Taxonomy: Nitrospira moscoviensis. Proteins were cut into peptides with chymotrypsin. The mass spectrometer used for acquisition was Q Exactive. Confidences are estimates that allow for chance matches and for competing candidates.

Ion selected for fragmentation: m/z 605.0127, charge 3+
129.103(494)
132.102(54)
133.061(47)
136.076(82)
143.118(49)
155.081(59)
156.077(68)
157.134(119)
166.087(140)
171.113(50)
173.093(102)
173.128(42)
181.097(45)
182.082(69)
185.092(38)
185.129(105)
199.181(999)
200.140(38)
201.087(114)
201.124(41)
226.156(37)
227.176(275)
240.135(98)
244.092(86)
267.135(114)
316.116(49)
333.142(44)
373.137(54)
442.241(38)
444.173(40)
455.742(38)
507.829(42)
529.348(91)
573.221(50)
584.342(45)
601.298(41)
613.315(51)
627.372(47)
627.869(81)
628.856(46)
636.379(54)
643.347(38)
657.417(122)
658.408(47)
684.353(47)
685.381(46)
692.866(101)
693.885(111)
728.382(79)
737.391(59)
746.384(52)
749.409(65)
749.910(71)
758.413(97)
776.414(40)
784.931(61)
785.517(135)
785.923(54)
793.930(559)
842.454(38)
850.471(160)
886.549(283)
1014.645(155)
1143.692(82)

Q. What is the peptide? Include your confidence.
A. LLAEDQEKTKQRVAAL, probability 99%

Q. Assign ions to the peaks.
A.
132.102	y1+
143.118	int. VA-CO
171.113	int. VA
173.093	int. AE-CO
185.129	y2-H2O+
199.181	a2+
201.087	int. AE
227.176	b2+
244.092	int. DQ
316.116	int. AED
373.137	int. EDQ
444.173	int. AEDQ
507.829	y9++
529.348	y5+
627.372	y11-H2O++
627.869	y11-NH3++
636.379	y11++
685.381	y12-NH3++
693.885	y12++
749.409	y13-H2O++
749.910	y13-NH3++
758.413	y13++
784.931	y14-H2O++
793.930	y14++
850.471	y15++
886.549	y8+
1014.645	y9+
1143.692	y10+

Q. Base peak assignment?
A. The identity of the m/z 199.181 peak is a2+: the first 2 residues (LL), charge 1+, minus CO.

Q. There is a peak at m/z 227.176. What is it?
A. m/z 227.176, ion b2+, the first 2 residues (LL), charge 1+.

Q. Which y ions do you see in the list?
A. y1, y5, y8, y9, y10, y11, y12, y13, y14 and y15.

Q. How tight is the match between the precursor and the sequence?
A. Theoretical m/z 605.0108; mass error +3.2 ppm.